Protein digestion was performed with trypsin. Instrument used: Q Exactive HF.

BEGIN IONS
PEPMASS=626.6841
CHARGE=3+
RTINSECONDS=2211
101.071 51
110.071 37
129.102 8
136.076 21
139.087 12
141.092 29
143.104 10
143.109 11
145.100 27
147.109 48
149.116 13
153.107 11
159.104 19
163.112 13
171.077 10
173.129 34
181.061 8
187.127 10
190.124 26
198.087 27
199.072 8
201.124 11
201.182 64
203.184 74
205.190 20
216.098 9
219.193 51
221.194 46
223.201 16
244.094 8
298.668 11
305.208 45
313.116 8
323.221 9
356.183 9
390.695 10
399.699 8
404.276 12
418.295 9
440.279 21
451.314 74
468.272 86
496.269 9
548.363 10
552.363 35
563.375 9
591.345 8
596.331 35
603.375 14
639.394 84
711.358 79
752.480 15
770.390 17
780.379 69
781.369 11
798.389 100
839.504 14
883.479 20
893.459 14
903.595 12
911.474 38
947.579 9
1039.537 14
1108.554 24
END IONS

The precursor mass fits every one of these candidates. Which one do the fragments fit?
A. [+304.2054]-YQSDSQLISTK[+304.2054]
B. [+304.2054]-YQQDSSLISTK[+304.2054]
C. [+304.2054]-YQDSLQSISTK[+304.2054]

C ([+304.2054]-YQDSLQSISTK[+304.2054]).

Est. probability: 0.99
Fragment matches: 101.07 immonium Q | 136.08 immonium Y | 173.13 SL-CO internal | 198.09 QS-H2O internal | 201.12 SL internal | 216.10 QS internal | 244.09 QD internal | 305.21 cleaved tag | 440.28 a1 | 451.31 y1 | 468.27 b1 | 552.36 y2 | 596.33 b2 | 639.39 y3 | 711.36 b3 | 752.48 y4 | 770.39 a4 | 780.38 b4-H2O | 781.37 b4-NH3 | 798.39 b4 | 839.50 y5 | 883.48 a5 | 893.46 b5-H2O | 911.47 b5 | 1039.54 b6 | 1108.55 b7-H2O